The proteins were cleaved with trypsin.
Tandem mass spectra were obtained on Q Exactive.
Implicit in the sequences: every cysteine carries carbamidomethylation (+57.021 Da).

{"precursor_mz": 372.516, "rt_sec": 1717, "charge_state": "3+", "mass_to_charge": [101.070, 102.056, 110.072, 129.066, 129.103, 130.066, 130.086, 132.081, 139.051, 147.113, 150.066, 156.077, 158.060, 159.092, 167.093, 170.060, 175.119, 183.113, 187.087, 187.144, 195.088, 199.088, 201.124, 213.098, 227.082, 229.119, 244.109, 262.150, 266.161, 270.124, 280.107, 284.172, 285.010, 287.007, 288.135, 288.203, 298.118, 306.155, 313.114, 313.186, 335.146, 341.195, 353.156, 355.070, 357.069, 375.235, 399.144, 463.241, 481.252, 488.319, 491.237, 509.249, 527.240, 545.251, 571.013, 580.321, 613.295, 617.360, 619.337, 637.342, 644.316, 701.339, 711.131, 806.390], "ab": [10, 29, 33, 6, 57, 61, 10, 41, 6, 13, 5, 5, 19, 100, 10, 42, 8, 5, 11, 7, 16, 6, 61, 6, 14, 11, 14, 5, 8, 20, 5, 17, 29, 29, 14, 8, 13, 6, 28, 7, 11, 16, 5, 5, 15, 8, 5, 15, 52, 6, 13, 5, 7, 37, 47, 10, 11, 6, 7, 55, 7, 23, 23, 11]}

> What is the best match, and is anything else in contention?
{"VEWGVGM[Oxidation]GHK": 0.99}

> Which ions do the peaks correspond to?
immonium W (159.092), a2 (201.124), y1-H2O (129.103), y7-CH4SO (637.342), y5-CH4SO (481.252), y5 (545.251), immonium H (110.072), immonium E (102.056), y7 (701.339), y2 (284.172), y3 (341.195), y1 (147.113), b2 (229.119), y1-NH3 (130.086), y6-CH4SO (580.321), y2-H2O (266.161), y6 (644.316), int. GM[Oxidation]GH (399.144)

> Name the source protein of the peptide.
NADP-dependent alcohol dehydrogenase (HMPREF9195_02200, A0AA87TDY3, Treponema medium), residues 225 to 234 (other genes whose proteins hold it: 2).

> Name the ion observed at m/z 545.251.
At m/z 545.251 the ion is y5, which denotes the last 5 residues (GMGHK), charge 1+.

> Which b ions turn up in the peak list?
b2.

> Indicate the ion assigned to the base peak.
Peak at m/z 159.092, assigned immonium W: the immonium ion of tryptophan.